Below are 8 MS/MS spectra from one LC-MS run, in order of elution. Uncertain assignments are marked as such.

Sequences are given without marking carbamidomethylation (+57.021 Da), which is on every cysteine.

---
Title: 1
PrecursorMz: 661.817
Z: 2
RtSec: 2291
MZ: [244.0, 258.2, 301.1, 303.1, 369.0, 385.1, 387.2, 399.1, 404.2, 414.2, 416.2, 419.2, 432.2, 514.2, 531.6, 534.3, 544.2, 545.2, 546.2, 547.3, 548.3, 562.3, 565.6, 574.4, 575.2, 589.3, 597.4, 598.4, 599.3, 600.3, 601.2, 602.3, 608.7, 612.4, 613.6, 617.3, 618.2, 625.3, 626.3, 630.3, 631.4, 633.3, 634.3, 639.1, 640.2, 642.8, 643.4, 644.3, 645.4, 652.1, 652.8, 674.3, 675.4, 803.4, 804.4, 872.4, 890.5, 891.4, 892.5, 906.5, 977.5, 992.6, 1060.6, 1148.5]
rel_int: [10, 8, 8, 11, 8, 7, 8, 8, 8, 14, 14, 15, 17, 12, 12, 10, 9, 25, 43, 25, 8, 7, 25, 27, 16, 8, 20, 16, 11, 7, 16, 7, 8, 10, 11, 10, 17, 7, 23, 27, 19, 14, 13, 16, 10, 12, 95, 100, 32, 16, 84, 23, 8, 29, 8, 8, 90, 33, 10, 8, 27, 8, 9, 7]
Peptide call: SSSGLSEEEIQR picked at isotope +1 (very strong)
Mods: none; From protein: Chaperone protein DnaK (dnaK, A0A7W0BYK5)
Labelled peaks: {"244.0": "b(3)-H2O", "301.1": "b(4)-H2O", "303.1": "y(2)", "399.1": "y(3)-NH3", "404.2": "a(5)", "414.2": "b(5)-H2O", "416.2": "y(3)", "432.2": "b(5)", "545.2": "y(4)", "574.4": "y(10) 2+", "630.3": "b(7)-H2O", "674.3": "y(5)", "675.4": "y(5) isotope", "803.4": "y(6)", "804.4": "y(6) isotope", "872.4": "y(7)-H2O", "890.5": "y(7)", "891.4": "y(7) isotope", "906.5": "b(9)", "1060.6": "y(9)"}

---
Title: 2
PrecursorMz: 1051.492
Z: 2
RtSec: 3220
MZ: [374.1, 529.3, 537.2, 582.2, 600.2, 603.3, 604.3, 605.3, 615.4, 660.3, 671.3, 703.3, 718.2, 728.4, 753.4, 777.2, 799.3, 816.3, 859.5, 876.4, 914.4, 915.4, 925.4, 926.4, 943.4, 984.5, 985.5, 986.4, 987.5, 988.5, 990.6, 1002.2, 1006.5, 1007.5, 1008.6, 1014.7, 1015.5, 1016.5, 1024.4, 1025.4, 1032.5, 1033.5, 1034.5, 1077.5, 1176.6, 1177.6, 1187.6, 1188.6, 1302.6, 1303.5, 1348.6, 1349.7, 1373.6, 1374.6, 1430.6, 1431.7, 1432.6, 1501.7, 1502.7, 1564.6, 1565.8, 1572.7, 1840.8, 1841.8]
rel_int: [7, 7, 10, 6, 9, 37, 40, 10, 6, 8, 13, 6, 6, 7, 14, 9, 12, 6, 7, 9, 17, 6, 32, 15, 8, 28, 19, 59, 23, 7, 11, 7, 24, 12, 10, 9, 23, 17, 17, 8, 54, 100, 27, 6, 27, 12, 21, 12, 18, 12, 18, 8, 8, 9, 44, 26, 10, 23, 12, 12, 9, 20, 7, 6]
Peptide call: AKEAEAAGADYVGDTDYINK picked at isotope +1 (very strong)
Mods: none; From protein: Large ribosomal subunit protein uL1 (rplA, A0A7W0C0G8)
Labelled peaks: {"374.1": "y(3)", "529.3": "b(5)", "537.2": "y(4)", "582.2": "b(6)-H2O", "600.2": "b(6)", "671.3": "b(7)", "728.4": "b(8)", "753.4": "y(6)", "799.3": "b(9)", "914.4": "b(10)", "915.4": "b(10) isotope", "925.4": "y(8)", "926.4": "y(8) isotope", "1006.5": "y(9)-H2O or y(19)-H2O 2+", "1015.5": "y(19) 2+", "1024.4": "y(9)", "1025.4": "y(9) isotope", "1077.5": "b(11)", "1176.6": "b(12)", "1177.6": "b(12) isotope", "1187.6": "y(10)", "1188.6": "y(10) isotope", "1302.6": "y(11)", "1303.5": "y(11) isotope", "1348.6": "b(14)", "1349.7": "b(14) isotope", "1373.6": "y(12)", "1430.6": "y(13)", "1431.7": "y(13) isotope", "1501.7": "y(14)", "1502.7": "y(14) isotope", "1564.6": "b(16)", "1565.8": "b(16) isotope", "1572.7": "y(15)", "1840.8": "b(18)", "1841.8": "b(18) isotope"}

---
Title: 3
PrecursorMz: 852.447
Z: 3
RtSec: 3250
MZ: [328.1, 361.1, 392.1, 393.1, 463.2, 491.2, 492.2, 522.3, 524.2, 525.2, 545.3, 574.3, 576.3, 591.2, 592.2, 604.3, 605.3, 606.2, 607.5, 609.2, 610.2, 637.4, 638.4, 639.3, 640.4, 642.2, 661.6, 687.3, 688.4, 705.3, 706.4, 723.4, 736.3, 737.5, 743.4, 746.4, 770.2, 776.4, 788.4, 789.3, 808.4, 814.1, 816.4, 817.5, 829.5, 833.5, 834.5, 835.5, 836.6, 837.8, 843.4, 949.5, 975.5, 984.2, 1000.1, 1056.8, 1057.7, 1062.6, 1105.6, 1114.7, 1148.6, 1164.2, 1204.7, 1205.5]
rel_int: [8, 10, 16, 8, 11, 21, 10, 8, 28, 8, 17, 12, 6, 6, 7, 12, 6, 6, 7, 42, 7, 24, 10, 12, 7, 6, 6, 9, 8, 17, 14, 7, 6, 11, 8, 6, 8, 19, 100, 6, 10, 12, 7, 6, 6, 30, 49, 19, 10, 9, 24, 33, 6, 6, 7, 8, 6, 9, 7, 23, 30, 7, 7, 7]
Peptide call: DLVDNTPKPVKEGVSKEEAEEIK picked at isotope +1 (moderate)
Labelled peaks: {"328.1": "b(3)", "491.2": "b(9) 2+", "604.3": "b(11) 2+", "776.4": "y(21) 3+", "788.4": "y(14) 2+", "814.1": "y(22) 3+", "829.5": "y(7)-H2O", "949.5": "y(17) 2+", "975.5": "y(8)", "1056.8": "y(19) 2+", "1062.6": "y(9)", "1204.7": "b(22) 2+"}

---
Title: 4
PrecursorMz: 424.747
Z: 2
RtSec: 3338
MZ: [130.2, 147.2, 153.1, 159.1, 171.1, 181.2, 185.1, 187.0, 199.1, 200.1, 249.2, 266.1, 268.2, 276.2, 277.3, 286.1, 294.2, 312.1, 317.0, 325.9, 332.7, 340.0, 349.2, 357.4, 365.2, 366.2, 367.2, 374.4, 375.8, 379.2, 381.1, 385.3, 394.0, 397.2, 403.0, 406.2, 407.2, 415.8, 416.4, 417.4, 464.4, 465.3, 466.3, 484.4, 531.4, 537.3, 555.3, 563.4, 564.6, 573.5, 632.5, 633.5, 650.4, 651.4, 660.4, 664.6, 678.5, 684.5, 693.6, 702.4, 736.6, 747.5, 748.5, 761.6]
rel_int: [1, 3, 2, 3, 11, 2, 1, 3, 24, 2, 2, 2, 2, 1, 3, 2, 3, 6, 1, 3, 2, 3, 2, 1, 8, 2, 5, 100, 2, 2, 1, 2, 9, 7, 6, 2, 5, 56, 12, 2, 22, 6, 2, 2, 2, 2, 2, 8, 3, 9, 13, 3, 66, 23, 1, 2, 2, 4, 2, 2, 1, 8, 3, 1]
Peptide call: TPSVVAFK (very strong)
Mods: none; From protein: Chaperone protein DnaK (dnaK, A0A7W0BYK5)
Labelled peaks: {"147.2": "y(1)", "171.1": "a(2)", "181.2": "b(2)-H2O", "199.1": "b(2)", "277.3": "y(2)-NH3", "294.2": "y(2)", "325.9": "y(6) 2+", "365.2": "y(3)", "366.2": "y(3) isotope", "367.2": "b(4)-H2O", "374.4": "y(7) 2+", "385.3": "b(4)", "415.8": "parent-H2O 2+", "464.4": "y(4)", "465.3": "y(4) isotope", "537.3": "b(6)-H2O", "563.4": "y(5)", "564.6": "y(5) isotope", "632.5": "y(6)-H2O", "650.4": "y(6)", "651.4": "y(6) isotope", "684.5": "b(7)-H2O", "747.5": "y(7)", "748.5": "y(7) isotope"}

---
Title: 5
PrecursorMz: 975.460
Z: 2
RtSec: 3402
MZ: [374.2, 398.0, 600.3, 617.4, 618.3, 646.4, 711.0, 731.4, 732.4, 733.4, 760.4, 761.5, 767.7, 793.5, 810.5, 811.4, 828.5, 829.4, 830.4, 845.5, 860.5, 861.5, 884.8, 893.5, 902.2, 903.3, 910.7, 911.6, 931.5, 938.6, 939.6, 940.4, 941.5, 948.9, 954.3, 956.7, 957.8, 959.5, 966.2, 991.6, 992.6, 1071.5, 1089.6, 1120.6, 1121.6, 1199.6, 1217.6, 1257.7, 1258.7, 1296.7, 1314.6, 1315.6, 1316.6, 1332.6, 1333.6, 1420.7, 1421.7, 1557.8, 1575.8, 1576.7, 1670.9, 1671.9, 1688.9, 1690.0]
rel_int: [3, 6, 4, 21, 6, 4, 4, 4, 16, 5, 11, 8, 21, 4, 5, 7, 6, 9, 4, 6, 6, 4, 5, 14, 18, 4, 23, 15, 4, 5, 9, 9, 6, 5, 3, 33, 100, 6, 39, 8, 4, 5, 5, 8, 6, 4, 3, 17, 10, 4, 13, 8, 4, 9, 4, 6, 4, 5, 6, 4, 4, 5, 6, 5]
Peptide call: EGNDLYHEMKDSGVINK picked at isotope +1 (very strong)
Mods: none; From protein: ATP synthase subunit beta (atpD, A0A7V9Z5L1)
Labelled peaks: {"374.2": "y(3)", "617.4": "y(6)", "618.3": "y(6) isotope", "711.0": "y(12) 2+", "732.4": "y(7)", "733.4": "y(7) isotope", "767.7": "y(13) 2+", "811.4": "b(7)-H2O", "829.4": "b(7)", "830.4": "b(7) isotope", "860.5": "y(8)", "861.5": "y(8) isotope", "910.7": "y(16) 2+", "940.4": "b(8)-H2O", "966.2": "parent-H2O 2+", "991.6": "y(9)", "992.6": "y(9) isotope", "1071.5": "b(9)-H2O", "1089.6": "b(9)", "1120.6": "y(10)", "1121.6": "y(10) isotope", "1199.6": "b(10)-H2O", "1217.6": "b(10)", "1257.7": "y(11)", "1258.7": "y(11) isotope", "1314.6": "b(11)-H2O", "1332.6": "b(11)", "1333.6": "b(11) isotope", "1420.7": "y(12)", "1421.7": "y(12) isotope", "1557.8": "b(14)-H2O", "1575.8": "b(14)", "1576.7": "b(14) isotope", "1670.9": "b(15)-H2O", "1671.9": "b(15)-NH3", "1688.9": "b(15)", "1690.0": "b(15) isotope"}

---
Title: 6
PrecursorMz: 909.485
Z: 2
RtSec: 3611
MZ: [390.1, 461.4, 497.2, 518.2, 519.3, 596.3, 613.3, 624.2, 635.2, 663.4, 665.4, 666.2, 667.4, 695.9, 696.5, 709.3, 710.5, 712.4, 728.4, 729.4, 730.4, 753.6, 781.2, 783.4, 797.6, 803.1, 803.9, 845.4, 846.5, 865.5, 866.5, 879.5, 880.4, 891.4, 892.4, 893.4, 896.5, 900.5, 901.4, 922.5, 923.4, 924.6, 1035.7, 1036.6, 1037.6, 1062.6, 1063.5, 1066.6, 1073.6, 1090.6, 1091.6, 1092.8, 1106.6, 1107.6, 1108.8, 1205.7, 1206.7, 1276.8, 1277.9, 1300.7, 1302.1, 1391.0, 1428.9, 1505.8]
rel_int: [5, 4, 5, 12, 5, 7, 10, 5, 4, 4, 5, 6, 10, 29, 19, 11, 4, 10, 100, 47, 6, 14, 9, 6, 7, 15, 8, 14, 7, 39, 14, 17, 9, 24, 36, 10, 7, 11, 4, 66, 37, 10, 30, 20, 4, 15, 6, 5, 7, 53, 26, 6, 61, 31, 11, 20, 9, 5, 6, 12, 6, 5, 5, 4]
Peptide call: VNVN[+0.9840]GGAVALGHPIGASGAR (very strong)
Mods: deamidation on N4; From protein: acetyl-CoA C-acetyltransferase (HNR31_001210, A0A7V9Z5R7)
Labelled peaks: {"390.1": "y(4)", "461.4": "y(5)", "518.2": "y(6)", "519.3": "y(6) isotope", "596.3": "b(7)-NH3", "613.3": "b(7)", "667.4": "y(15) 2+", "695.9": "y(16) 2+", "712.4": "b(8)", "728.4": "y(8)", "729.4": "y(8) isotope", "753.6": "y(17) 2+", "783.4": "b(9)", "803.1": "y(18) 2+", "865.5": "y(9)", "866.5": "y(9) isotope", "879.5": "b(10)-NH3", "880.4": "b(10)-NH3 isotope", "896.5": "b(10)", "900.5": "parent-H2O 2+", "922.5": "y(10)", "923.4": "y(10) isotope", "1035.7": "y(11)", "1036.6": "y(11) isotope", "1062.6": "a(12)", "1073.6": "b(12)-NH3", "1090.6": "b(12)", "1091.6": "b(12) isotope", "1106.6": "y(12)", "1107.6": "y(12) isotope", "1205.7": "y(13)", "1206.7": "y(13) isotope", "1276.8": "y(14)", "1300.7": "b(14)", "1428.9": "b(16)", "1505.8": "y(17)"}

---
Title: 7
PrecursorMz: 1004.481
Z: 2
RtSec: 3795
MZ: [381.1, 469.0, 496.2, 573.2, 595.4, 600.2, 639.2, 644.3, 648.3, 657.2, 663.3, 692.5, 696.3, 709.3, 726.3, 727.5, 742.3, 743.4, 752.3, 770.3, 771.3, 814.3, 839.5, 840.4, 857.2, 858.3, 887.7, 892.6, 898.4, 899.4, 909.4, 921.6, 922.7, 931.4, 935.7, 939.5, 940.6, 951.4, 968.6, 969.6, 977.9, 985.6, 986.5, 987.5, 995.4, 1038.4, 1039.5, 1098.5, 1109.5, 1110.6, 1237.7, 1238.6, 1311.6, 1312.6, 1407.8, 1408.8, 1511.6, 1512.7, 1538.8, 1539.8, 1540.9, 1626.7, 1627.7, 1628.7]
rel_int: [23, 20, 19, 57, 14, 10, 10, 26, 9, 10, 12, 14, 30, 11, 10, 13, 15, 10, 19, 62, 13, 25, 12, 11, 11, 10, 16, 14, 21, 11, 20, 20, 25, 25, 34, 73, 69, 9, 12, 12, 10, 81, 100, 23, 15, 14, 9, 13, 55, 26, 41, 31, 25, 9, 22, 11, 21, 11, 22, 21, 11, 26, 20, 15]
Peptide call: HSEDMGIKAENVTVDFSK picked at isotope +1 (very strong)
Mods: none; From protein: Dihydrolipoyl dehydrogenase (HNR31_000918, A0A7W0BXL3)
Labelled peaks: {"381.1": "y(3)", "469.0": "b(4)", "496.2": "y(4)", "595.4": "y(5)", "600.2": "b(5)", "639.2": "b(6)-H2O", "657.2": "b(6)", "696.3": "y(6)", "742.3": "a(7)", "752.3": "b(7)-H2O", "770.3": "b(7)", "771.3": "b(7) isotope", "898.4": "b(8)", "899.4": "b(8) isotope", "909.4": "y(8)", "935.7": "y(17) 2+", "951.4": "b(9)-H2O", "969.6": "b(9)", "1038.4": "y(9)", "1039.5": "y(9) isotope", "1098.5": "b(10)", "1109.5": "y(10)", "1110.6": "y(10) isotope", "1237.7": "y(11)", "1238.6": "y(11) isotope", "1311.6": "b(12)", "1312.6": "b(12) isotope", "1407.8": "y(13)", "1408.8": "y(13) isotope", "1511.6": "b(14)", "1512.7": "b(14) isotope", "1538.8": "y(14)", "1539.8": "y(14) isotope", "1626.7": "b(15)", "1627.7": "b(15) isotope"}

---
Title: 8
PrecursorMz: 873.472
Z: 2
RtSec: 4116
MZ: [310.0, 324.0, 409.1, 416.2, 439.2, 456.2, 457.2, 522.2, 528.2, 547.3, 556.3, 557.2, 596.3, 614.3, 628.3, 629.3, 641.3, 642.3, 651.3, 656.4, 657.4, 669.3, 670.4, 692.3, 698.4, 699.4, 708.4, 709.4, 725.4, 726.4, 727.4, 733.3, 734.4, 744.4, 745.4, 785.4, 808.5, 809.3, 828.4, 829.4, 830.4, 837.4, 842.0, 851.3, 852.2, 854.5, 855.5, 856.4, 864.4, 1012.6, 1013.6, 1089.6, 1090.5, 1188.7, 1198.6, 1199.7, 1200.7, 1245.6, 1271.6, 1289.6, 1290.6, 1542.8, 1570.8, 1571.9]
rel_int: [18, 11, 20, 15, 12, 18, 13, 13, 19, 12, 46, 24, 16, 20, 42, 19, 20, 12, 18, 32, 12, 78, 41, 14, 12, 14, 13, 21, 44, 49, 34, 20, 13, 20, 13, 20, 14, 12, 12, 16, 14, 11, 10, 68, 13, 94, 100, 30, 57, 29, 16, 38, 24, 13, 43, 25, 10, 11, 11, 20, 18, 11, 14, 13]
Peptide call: YNIRGENIEVTPALR picked at isotope +1 (very strong)
Mods: none; From protein: Ribosome hibernation promoting factor (hpf, A0A7V9Z5W7)
Labelled peaks: {"439.2": "y(4)-NH3", "456.2": "y(4)", "547.3": "b(4)", "656.4": "y(6)", "657.4": "y(6) isotope", "725.4": "y(13)-H2O 2+", "733.3": "b(6)", "785.4": "y(7)", "829.4": "b(7)-H2O", "864.4": "parent-H2O 2+", "1012.6": "y(9)", "1013.6": "y(9) isotope", "1089.6": "b(9)", "1090.5": "b(9) isotope", "1188.7": "b(10)", "1198.6": "y(11)", "1199.7": "y(11) isotope", "1271.6": "b(11)-H2O", "1289.6": "b(11)", "1290.6": "b(11) isotope", "1542.8": "a(14)", "1570.8": "b(14)", "1571.9": "b(14) isotope"}

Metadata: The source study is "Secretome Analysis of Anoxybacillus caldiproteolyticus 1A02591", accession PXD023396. Biological source: Thermaerobacillus caldiproteolyticus. Secreted proteases of a thermophilic deep-sea hydrothermal vent bacterium were surveyed to understand its role in organic nitrogen degradation. The strain was grown in casein medium and the culture supernatant proteome was analysed in a single run. Sample details: strain: 1A02591; material: culture supernatant (secretome); medium: casein medium (0.3% casein, 0.2% yeast extract, artificial seawater, pH 7.5); time: 12 h growth at 55°C; extract: TCA/acetone precipitated proteins, trypsin digest; genome: JAEILW000000000. Peptides were generated by digestion with trypsin. Instrument: LTQ Orbitrap Elite, CID. The fragment scans are low resolution (about ±0.5 m/z).